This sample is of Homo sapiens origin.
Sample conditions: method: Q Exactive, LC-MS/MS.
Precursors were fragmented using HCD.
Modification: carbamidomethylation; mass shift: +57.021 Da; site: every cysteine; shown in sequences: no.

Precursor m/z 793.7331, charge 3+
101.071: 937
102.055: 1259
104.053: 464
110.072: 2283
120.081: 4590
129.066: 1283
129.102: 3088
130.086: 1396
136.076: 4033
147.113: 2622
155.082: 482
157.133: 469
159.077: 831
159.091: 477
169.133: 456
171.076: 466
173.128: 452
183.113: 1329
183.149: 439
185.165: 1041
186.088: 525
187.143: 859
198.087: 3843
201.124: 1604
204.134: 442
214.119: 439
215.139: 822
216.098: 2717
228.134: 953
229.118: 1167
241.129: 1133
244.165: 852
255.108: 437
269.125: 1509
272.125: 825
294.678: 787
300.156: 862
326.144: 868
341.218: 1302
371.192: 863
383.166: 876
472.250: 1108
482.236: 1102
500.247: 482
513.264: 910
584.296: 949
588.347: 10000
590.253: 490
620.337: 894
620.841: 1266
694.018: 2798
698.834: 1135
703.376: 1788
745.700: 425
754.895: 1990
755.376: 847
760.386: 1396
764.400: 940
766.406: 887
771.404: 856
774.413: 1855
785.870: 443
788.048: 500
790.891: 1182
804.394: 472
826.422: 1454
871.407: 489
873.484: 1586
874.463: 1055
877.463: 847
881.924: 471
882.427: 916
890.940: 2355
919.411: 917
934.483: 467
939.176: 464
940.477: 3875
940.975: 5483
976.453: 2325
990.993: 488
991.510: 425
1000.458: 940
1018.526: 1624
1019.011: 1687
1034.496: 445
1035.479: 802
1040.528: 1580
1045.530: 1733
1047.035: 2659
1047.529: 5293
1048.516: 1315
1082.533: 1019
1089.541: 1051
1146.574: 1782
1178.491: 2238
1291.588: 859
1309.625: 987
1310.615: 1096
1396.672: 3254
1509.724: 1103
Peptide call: AGSAGGVVEAAISYTGDVADPSRTK
Reliability: near certain
Competing matches: none found
Molecular formula: C100H163N29O38; Precursor error: +2.6 ppm; Protein: Pyruvate carboxylase, mitochondrial (PC, P11498); Residues: 693-717; Taxon: Homo sapiens; Order taken from the database: A1-G2, G6-V7, G16-D17, P21-T24
Annotated peaks:
- y1, 147.113
- y5, 588.347
- y5 2+, 294.678
- y6, 703.376
- y7, 774.413
- y8, 873.484
- y10, 1045.530
- y11, 1146.574
- y12, 1309.625
- y13, 1396.672
- y13 2+, 698.834
- y14 2+, 755.376
- y15 2+, 790.891
- y16 2+, 826.422
- y17 2+, 890.940
- y18 2+, 940.477
- y20 2+, 1018.526
- y21 2+, 1047.035
- y22 2+, 1082.533
- b2, 129.066
- b3, 216.098
- b7, 500.247
- y1-H2O, 129.102
- y1-NH3, 130.086
- y17-H2O 2+, 881.924
- y17-NH3 2+, 882.427
- b3-H2O, 198.087
- b4-H2O, 269.125
- b5-H2O, 326.144
- b6-H2O, 383.166
- b7-H2O, 482.236
- a2, 101.071
- a7, 472.250
- precursor-NH3 3+, 788.048
- internal SA, 159.077
- internal IS-CO, 173.128
- internal IS-H2O, 183.113
- internal AGG, 186.088
- internal IS, 201.124
- internal GGV, 214.119
- internal VE, 229.118
- internal EAA, 272.125
- internal VEA, 300.156
- internal VEAA, 371.192
- Imm-E, 102.055
- Imm-Y, 136.076
- y18 2+ M+1, 940.975
- y21 2+ M+1, 1047.529